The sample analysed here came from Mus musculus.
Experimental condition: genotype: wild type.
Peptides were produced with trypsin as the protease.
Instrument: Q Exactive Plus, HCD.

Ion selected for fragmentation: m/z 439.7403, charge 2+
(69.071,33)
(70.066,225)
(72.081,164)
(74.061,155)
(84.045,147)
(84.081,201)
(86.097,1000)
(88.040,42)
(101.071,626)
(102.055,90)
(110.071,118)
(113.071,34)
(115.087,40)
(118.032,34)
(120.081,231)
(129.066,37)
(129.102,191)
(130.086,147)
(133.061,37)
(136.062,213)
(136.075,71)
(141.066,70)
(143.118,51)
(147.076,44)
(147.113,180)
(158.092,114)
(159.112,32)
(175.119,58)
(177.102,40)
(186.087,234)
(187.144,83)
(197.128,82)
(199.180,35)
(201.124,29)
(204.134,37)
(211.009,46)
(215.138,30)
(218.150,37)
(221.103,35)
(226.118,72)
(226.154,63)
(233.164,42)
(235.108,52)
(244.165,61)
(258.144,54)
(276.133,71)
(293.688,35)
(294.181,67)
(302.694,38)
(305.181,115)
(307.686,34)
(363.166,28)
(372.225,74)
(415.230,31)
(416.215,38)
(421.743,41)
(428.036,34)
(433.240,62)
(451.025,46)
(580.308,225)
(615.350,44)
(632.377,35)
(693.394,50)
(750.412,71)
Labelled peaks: 147.113 -> y1; 218.150 -> y2; 305.181 -> y3; 433.240 -> y4; 580.308 -> y5; 693.394 -> y6; 750.412 -> y7; 129.066 -> b1; 186.087 -> b2; 129.102 -> y1-H2O; 130.086 -> y1-NH3; 201.124 -> y2-NH3; 415.230 -> y4-H2O; 416.215 -> y4-NH3; 101.071 -> a1; 158.092 -> a2; 276.133 -> FQ internal; 363.166 -> FQS internal; 84.045 -> Q-NH3 immonium; 84.081 -> K-NH3 immonium; 86.097 -> L/I immonium; 120.081 -> F immonium
Top hit: [+57.0215]-AGIFQSAK (90%)
Precursor error: +0.3 ppm; Protein: Cytochrome c oxidase subunit 6C (Cox6c, Q9CPQ1); Stretches of unproven order: none